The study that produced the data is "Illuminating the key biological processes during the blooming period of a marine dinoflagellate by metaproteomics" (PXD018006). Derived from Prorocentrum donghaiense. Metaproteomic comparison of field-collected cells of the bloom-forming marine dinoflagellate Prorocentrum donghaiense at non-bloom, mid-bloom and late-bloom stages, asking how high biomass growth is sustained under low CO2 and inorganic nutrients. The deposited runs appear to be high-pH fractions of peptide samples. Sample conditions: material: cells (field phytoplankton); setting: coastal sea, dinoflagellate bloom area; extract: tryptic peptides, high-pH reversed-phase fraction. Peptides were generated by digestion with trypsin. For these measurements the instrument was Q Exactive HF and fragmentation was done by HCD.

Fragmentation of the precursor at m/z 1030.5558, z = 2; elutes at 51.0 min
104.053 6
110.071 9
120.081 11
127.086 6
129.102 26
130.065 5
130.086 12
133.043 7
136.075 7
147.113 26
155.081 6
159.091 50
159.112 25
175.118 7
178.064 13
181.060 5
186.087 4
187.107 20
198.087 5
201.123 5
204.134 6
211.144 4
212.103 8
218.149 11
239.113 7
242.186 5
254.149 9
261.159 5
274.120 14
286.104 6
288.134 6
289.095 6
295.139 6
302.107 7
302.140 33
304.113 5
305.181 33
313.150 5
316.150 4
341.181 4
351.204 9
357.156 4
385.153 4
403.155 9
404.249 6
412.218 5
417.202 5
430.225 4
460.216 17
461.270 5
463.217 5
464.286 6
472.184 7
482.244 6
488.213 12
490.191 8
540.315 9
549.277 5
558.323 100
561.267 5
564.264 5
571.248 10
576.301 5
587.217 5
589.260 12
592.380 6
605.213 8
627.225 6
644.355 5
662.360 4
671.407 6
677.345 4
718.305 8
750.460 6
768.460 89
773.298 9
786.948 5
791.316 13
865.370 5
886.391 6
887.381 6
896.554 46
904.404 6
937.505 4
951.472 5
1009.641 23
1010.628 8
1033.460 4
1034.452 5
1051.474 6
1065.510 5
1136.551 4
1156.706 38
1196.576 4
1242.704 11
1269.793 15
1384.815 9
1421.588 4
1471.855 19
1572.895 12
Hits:
#1 SVDWTSDIFIKPLPGVSAK (almost certain)
Modified residues: none | Calculated mass: 2059.0990 Da | Share of listed intensity explained: 69% | Bonds covered: 16 of 18 | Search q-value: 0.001 | Protein match: Peridinin-chlorophyll a-binding protein (PCP, A0A2U8YM09) | Position in protein: 236-254 | Measured neutral mass: 2059.097 Da | Order not fixed by the main ion series: S1-V2, D3-W4
Peak labels:
imm. F 120.081
internal PG-CO 127.086
y1-H2O 129.102
y1-NH3 130.086
y1 147.113
internal PG 155.081
imm. W 159.091
a2 159.112
b2 187.107
y2-NH3 201.123
internal PL 211.144
y2 218.149
internal IK 242.186
internal PGV 254.149
internal IF 261.159
internal TSD-H2O 286.104
internal WT 288.134
internal TSD 304.113
y3 305.181
internal SDI 316.150
internal PGVS 341.181
y4 404.249
internal PGVSA 412.218
a4 460.216
y5 461.270
internal SDIF 463.217
internal PLPGV 464.286
b4 488.213
internal DWTS 490.191
y6-H2O 540.315
y6 558.323
a5 561.267
b5-H2O 571.248
b5 589.260
y7 671.407
y8 768.460
y15^2+ 786.948
b7 791.316
b8-H2O 886.391
y9 896.554
b8 904.404
y17^2+ 937.505
y10 1009.641
b9-H2O 1033.460
b9 1051.474
y11 1156.706
y12 1269.793
y13 1384.815
y14 1471.855
y15 1572.895